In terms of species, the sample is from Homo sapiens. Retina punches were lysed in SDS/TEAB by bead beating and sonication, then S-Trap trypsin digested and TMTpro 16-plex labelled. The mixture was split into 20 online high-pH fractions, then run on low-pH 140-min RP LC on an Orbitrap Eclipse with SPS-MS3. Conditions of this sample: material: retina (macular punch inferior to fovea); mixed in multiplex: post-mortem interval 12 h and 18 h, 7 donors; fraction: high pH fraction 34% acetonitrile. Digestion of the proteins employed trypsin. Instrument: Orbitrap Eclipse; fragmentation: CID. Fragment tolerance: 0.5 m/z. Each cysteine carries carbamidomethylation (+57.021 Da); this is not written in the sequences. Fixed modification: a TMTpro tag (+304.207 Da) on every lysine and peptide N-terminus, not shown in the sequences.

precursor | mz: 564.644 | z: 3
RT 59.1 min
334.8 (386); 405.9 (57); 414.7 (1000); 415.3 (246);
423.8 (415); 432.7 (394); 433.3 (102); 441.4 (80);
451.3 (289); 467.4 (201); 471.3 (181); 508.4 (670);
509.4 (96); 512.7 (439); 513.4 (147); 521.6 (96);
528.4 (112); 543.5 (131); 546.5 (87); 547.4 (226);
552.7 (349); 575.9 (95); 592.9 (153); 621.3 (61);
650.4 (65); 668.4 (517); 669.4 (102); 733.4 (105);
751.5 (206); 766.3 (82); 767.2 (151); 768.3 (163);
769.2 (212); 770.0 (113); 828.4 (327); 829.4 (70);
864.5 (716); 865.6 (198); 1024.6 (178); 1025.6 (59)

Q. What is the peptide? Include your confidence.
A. MLTTICCGK, almost certain

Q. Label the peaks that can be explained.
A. 414.7 (y4^2+) | 864.5 (b5) | 508.4 (y2) | 668.4 (y3) | 512.7 (b6^2+) | 423.8 (b5-H2O^2+) | 432.7 (b5^2+) | 334.8 (y3^2+) | 828.4 (y4) | 451.3 (y1) | 751.5 (b4) | 865.6 (b5 isotope) | 471.3 (y5^2+) | 1024.6 (b6) | 592.9 (b7^2+) | 733.4 (b4-H2O) | 669.4 (y3 isotope) | 509.4 (y2 isotope) | 829.4 (y4 isotope) | 621.3 (b8^2+) | 405.9 (y4-H2O^2+)